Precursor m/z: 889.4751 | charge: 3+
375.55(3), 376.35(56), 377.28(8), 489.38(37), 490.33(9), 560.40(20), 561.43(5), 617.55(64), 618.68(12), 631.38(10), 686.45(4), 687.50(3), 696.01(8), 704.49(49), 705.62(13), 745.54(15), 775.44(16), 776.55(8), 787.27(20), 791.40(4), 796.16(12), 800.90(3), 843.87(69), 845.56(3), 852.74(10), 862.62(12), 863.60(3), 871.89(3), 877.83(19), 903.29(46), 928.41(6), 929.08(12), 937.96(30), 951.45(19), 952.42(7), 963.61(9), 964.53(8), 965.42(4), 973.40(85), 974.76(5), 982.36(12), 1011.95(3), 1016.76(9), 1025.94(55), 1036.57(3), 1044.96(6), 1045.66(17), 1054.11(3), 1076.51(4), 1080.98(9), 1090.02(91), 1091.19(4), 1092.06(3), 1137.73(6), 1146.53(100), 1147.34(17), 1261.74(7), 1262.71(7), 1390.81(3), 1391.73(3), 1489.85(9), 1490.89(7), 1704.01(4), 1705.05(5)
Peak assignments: {"376.35": "y1", "377.28": "y1 M+1", "489.38": "y2", "490.33": "y2 M+1", "560.40": "y3", "561.43": "y3 M+1", "617.55": "y4", "618.68": "y4 M+1", "631.38": "b11 2+", "696.01": "b12 2+", "704.49": "y5", "705.62": "y5 M+1", "745.54": "b13 2+", "775.44": "y6", "776.55": "y6 M+1", "791.40": "b7", "796.16": "b14 2+", "845.56": "y7-NH3", "852.74": "b15 2+", "862.62": "y7", "863.60": "y7 M+1", "903.29": "b16 2+", "951.45": "b8", "952.42": "b8 M+1", "963.61": "y8", "982.36": "y17 2+ or b18 2+", "1016.76": "b19-H2O 2+", "1025.94": "b19 2+", "1044.96": "b20-H2O 2+", "1054.11": "b20 2+", "1090.02": "b21 2+", "1146.53": "b22 2+", "1261.74": "b11", "1262.71": "b11 M+1", "1390.81": "b12", "1391.73": "b12 M+1", "1489.85": "b13", "1490.89": "b13 M+1", "1704.01": "b15", "1705.05": "b15 M+1"}
Putative peptide: [TMT6plex]-GASTSASC[Carbamidomethyl]PNVEVTLTSASGAIK[TMT6plex]
Assignment confidence: secure
Precursor error: +1.4 ppm; Bond coverage: 14 of 22; Source protein: Adhesin domain-containing protein (PAPYR_2021, A0ABQ8USE1); Protein positions: 422-444; Organism: Paratrimastix pyriformis; Precursor neutral mass: 2665.403 Da

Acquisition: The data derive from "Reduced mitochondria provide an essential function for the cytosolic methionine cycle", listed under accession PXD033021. Species: Paratrimastix pyriformis. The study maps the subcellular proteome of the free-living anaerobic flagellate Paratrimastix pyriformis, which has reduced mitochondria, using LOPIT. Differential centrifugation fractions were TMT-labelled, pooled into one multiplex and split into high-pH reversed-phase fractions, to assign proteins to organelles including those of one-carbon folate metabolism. Experimental condition: material: cells; tmt channels: differential centrifugation subcellular fractions (LOPIT). Protease for the digest: trypsin. Note that the data were acquired on Orbitrap Fusion with CID fragmentation. Expect fragment mass errors of up to 0.5 m/z.